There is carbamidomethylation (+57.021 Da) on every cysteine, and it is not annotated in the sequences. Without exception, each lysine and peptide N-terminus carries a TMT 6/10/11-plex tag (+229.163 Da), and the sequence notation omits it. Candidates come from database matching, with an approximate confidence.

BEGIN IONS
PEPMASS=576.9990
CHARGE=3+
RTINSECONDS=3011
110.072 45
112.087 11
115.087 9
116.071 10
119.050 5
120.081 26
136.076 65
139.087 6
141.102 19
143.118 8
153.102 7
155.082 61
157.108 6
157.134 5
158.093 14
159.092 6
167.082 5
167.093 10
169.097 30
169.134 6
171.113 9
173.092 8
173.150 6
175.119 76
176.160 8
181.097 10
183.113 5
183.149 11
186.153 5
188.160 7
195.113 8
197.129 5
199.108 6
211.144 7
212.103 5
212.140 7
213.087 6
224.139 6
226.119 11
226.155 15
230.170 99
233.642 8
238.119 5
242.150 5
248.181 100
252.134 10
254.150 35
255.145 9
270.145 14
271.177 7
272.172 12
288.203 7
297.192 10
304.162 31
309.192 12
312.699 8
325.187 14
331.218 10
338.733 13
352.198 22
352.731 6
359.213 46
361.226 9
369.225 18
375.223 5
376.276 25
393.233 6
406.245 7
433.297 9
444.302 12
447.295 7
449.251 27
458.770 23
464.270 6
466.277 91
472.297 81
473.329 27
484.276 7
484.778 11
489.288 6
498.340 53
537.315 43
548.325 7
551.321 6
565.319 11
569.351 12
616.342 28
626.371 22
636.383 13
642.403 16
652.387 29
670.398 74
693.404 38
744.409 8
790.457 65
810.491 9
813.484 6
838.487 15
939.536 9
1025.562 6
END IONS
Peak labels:
175.119  y1
272.172  y2
369.225  y3
466.277  y4
233.642  y4^2
537.315  y5
636.383  y6
693.404  y7
790.457  y8
359.213  b1
472.297  b2
569.351  b3
670.398  b4
838.487  b6
939.536  b7
157.108  y1-H2O
158.093  y1-NH3
255.145  y2-NH3
352.198  y3-NH3
449.251  y4-NH3
652.387  b4-H2O
331.218  a1
444.302  a2
642.403  a4
810.491  a6
252.134  internal-TPA-H2O
254.150  internal-PGV
270.145  internal-TPA
325.187  internal-PGVA
112.087  imm. R-NH3
230.170  tag ion
Assignment: ELPTPATPGVAPPPR, probability 0.99
PTMs: only the fixed ones; Monoisotopic mass: 1727.9773 Da; Precursor mass error: -1.2 ppm; Bonds covered: 13 of 14; Protein match: Cell division protein Ftn2 (Synpcc7942_1943, Q93AK0); Protein positions: 420-434; Species: Synechococcus elongatus

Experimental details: This one is from Synechococcus elongatus PCC 7942 = FACHB-805. The sample: strain: PCC 7942. Digestion was done with trypsin. Measured on Q Exactive HF.